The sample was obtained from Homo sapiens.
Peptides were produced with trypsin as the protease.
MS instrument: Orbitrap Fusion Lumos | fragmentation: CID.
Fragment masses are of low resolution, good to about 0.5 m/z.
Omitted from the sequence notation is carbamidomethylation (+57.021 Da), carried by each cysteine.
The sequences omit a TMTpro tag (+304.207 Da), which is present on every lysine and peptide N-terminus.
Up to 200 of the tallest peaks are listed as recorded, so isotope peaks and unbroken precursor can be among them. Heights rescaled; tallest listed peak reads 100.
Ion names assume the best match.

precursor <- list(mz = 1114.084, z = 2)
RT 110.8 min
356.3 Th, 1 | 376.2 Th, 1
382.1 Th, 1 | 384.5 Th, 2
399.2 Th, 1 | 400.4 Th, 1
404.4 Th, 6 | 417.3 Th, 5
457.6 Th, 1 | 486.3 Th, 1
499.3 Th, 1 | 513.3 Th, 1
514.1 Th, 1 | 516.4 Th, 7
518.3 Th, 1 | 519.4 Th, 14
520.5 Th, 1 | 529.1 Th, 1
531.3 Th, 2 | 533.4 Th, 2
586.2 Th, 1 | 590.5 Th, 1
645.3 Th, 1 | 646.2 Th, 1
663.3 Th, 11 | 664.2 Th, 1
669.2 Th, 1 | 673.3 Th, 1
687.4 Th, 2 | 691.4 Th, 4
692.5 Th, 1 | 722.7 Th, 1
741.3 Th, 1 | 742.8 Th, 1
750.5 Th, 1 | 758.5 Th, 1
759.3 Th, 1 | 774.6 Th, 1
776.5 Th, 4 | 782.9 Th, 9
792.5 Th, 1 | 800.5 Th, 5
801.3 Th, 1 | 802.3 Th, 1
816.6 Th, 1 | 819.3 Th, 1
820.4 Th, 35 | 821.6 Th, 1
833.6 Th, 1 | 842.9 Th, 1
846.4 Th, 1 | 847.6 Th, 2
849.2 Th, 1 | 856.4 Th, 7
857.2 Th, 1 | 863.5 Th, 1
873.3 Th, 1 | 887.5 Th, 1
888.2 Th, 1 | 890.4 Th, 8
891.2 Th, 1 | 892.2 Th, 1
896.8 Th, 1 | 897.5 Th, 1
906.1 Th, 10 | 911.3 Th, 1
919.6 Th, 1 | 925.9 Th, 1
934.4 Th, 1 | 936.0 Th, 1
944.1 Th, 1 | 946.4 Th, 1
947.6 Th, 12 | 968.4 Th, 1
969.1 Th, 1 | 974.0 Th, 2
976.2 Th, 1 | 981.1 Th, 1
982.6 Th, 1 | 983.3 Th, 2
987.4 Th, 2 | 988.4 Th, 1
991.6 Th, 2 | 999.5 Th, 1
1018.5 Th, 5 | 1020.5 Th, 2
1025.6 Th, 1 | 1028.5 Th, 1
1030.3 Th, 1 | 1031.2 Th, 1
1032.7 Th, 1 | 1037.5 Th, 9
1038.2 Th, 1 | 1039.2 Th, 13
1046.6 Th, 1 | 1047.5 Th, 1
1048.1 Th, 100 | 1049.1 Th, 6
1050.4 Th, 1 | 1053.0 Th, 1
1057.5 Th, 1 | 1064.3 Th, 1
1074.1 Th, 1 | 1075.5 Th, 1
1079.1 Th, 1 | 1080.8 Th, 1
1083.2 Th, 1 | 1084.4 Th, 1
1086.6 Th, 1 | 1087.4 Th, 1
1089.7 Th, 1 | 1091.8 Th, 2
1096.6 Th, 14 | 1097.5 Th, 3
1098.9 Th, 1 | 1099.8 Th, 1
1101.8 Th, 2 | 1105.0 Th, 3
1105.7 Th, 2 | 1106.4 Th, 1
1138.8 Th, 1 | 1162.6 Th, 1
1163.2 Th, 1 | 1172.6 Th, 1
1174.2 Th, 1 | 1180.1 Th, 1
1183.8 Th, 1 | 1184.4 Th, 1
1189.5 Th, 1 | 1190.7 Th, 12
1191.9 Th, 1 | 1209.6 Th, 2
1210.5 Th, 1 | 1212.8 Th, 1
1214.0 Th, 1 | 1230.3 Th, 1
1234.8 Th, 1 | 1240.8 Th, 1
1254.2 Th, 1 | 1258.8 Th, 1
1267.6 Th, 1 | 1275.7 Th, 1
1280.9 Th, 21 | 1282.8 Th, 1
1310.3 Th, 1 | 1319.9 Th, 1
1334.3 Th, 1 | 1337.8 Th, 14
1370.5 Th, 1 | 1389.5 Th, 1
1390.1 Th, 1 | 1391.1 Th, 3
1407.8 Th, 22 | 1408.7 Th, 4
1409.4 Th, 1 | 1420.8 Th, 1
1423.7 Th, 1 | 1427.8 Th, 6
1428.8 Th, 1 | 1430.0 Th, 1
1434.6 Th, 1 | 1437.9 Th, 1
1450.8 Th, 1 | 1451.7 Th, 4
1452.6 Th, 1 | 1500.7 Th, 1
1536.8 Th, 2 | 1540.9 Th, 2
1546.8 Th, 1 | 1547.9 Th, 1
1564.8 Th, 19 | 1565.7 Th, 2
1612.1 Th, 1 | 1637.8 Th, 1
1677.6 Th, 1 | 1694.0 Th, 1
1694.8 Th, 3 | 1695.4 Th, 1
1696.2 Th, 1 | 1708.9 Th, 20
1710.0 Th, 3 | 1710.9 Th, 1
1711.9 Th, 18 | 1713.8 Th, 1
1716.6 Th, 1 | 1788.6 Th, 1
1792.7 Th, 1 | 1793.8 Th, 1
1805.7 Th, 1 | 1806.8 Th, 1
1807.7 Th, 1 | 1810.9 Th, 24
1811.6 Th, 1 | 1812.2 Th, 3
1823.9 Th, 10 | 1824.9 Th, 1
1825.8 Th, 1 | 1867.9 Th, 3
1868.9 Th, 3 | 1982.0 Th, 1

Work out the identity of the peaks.
404.4 = b(1), 417.3 = y(4), 516.4 = y(5), 533.4 = b(2), 663.3 = y(6), 664.2 = y(6) M+1, 691.4 = b(4), 692.5 = b(4) M+1, 776.5 = y(7), 820.4 = b(5), 821.6 = b(5) M+1, 890.4 = y(8), 1018.5 = b(7), 1037.5 = y(9), 1105.0 = p-H2O^2+, 1190.7 = b(9), 1209.6 = y(11), 1210.5 = y(11) M+1, 1337.8 = b(10), 1407.8 = y(13), 1408.7 = y(13) M+1, 1451.7 = b(11), 1452.6 = b(11) M+1, 1564.8 = b(12), 1565.7 = b(12) M+1, 1711.9 = b(13), 1810.9 = b(14), 1823.9 = y(17), 1824.9 = y(17) M+1, 1867.9 = b(15), 1868.9 = b(15) M+1

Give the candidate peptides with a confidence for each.
VEGTEPTTAFNLFVGNLN
Match probability: 0.99
Close rivals: n/a